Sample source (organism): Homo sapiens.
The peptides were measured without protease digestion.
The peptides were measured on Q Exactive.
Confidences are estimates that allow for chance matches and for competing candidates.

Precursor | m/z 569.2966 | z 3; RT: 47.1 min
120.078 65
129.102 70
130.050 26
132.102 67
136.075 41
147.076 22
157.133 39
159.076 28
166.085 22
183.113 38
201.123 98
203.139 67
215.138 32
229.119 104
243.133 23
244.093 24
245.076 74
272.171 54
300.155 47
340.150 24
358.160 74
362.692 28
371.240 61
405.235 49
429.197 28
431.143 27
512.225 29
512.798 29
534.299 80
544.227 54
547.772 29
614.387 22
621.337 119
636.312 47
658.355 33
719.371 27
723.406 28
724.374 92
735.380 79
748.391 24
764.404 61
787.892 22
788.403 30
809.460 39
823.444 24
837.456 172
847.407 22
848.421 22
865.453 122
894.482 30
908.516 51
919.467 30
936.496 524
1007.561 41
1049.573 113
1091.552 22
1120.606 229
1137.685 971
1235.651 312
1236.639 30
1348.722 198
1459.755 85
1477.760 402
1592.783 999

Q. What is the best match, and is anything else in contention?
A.
1. IDEIDAIATKRFDAQ [0.98]

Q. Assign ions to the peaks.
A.
imm F	120.078
y1-NH3	130.050
y1	147.076
a2	201.123
int. EI-CO	215.138
b2	229.119
int. EI	243.133
int. DE	245.076
int. IDA	300.155
b3-H2O	340.150
b3	358.160
int. EIDA	429.197
y5	636.312
y6	764.404
y14-H2O++	787.892
y7-NH3	848.421
y7	865.453
y8-NH3	919.467
y8	936.496
y9	1049.573
y10	1120.606
y11	1235.651
y12	1348.722
y13-H2O	1459.755
y13	1477.760
y14	1592.783

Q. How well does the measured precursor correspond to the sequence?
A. The m/z calculates to 569.2967, so the error is -0.2 ppm.

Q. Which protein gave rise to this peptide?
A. 26S proteasome regulatory subunit 6B (PSMC4, P43686), residues 264 to 278.

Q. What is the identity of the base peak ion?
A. m/z 1592.783 is y14: the last 14 residues (DEIDAIATKRFDAQ), charge 1+.

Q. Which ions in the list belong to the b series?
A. b2 and b3.